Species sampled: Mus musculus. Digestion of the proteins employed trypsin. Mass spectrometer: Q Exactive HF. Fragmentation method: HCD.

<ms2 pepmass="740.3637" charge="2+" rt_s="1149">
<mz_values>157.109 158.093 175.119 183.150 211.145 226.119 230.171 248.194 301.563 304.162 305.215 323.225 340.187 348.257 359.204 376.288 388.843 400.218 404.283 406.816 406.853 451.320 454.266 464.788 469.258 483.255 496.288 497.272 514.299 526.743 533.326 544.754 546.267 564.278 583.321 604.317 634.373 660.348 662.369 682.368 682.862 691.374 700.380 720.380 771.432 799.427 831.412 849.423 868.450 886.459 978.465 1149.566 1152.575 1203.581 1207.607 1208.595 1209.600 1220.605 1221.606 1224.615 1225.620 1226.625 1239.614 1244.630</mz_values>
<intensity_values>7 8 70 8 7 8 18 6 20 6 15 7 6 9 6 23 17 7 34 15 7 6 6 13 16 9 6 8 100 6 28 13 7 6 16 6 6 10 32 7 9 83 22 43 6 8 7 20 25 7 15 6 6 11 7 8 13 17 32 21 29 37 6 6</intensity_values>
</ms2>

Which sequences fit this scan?
[TMTpro]-VEEHS[Phospho]PLER
Match probability: 0.99

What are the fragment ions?
- 157.11: y1-H2O
- 158.09: y1-NH3
- 175.12: y1
- 183.15: internal-PL-CO
- 211.15: internal-PL
- 304.16: y2
- 305.22: cleaved tag
- 340.19: internal-PLE
- 376.29: a1
- 400.22: b4++
- 404.28: b1
- 483.26: b6-H3PO4++
- 496.29: y4-H2O
- 497.27: y4-NH3
- 514.30: y4
- 533.33: b2
- 583.32: y5-H3PO4
- 604.32: b8-H3PO4++
- 634.37: a3
- 662.37: b3
- 691.37: prec-H3PO4++
- 720.38: y6-H3PO4
- 771.43: a4
- 799.43: b4
- 849.42: y7-H3PO4
- 868.45: b5-H3PO4
- 978.47: y8-H3PO4

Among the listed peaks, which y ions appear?
y1, y2 and y4.

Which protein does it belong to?
Voltage-dependent L-type calcium channel subunit beta-3 (Cacnb3, P54285), residues 389 to 397.